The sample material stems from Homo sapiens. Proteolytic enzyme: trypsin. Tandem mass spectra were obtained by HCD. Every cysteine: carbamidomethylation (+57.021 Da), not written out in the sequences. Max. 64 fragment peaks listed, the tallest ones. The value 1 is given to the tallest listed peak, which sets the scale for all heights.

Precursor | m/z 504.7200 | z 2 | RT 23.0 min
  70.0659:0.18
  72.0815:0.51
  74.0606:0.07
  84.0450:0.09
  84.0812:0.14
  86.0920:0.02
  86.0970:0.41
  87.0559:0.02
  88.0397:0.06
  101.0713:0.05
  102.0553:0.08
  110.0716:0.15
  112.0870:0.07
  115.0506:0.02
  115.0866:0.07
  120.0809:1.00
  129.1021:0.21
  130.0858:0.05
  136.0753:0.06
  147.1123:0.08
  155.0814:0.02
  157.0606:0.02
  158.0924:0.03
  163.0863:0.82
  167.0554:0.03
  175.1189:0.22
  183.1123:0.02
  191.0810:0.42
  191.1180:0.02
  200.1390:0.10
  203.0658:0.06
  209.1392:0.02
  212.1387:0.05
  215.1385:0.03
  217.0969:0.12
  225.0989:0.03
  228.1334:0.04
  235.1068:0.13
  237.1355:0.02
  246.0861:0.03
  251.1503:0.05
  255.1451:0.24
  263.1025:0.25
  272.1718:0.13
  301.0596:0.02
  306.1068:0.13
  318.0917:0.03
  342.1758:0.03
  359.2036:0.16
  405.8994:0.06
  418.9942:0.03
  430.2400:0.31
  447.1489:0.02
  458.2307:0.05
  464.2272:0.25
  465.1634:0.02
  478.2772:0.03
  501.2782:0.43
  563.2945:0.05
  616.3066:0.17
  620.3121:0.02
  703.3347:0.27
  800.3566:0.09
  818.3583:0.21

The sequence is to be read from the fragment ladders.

The precursor has m/z 504.7200 and charge 2+, which gives a neutral mass of 1007.425 Da.

For the y series, read from the C-terminus and start from water plus a proton (19.018):
y1 175.1189: +156.1011 = R
y2 272.1718: +97.0529 = P
y3 359.2036: +87.0318 = S
y4 430.2400: +71.0364 = A
y5 501.2782: +71.0382 = A
y6 616.3066: +115.0284 = D
y7 703.3347: +87.0281 = S
y8 818.3583: +115.0236 = D
Delta (MH+ - last y): 190.07 = F with the terminal +43.01

The b-ion series, read from the N-terminus, with a start of 1.007 (one proton):
b1 191.0810: +190.0737 = F with the terminal +43.01
b2 306.1068: +115.0258 = D

The matched peptide is (carb)-FDSDAASPR, calculated mass 1007.431 Da.

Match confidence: 90%
What each peak is: 70.0659: imm. P | 88.0397: imm. D | 112.0870: imm. R-NH3 | 120.0809: imm. F | 158.0924: y1-NH3 | 163.0863: a1 | 175.1189: y1 | 191.0810: b1 | 203.0658: int DS | 255.1451: y2-NH3 | 272.1718: y2 | 306.1068: b2 | 318.0917: int DSD | 342.1758: y3-NH3 | 359.2036: y3 | 430.2400: y4 | 501.2782: y5 | 616.3066: y6 | 703.3347: y7 | 800.3566: y8-H2O | 818.3583: y8